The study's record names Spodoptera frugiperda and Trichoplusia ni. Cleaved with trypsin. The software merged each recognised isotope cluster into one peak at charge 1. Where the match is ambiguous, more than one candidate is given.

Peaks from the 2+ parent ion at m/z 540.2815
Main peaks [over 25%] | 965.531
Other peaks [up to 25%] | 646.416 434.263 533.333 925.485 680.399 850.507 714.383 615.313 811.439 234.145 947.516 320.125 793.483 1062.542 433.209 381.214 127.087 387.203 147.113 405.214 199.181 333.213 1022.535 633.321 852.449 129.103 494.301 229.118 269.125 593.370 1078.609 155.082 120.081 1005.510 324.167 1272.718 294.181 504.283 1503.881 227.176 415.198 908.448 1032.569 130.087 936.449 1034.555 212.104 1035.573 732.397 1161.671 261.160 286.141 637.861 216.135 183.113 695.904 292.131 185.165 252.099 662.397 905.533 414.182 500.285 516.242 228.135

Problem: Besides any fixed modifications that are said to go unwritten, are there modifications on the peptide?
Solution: No reportable modification.

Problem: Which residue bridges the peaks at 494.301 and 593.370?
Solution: For a gap of 99.069, the match is valine (V), with residue mass 99.068.

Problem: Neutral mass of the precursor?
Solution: Applying (m/z − 1.00728) × 2 yields 1078.548 Da.

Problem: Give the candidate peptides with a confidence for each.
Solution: GPNMSVLSFK 99%

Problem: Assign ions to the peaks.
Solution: imm(F) 120.081, a2 127.087, y1-18 129.103, y1-17 130.087, y1 147.113, b2 155.082, b3-17 252.099, b3 269.125, y2 294.181, y3 381.214, y4 494.301, y5 593.370, y6 680.399, y7 811.439, y8-17 908.448, y8 925.485, y9-17 1005.510, y9 1022.535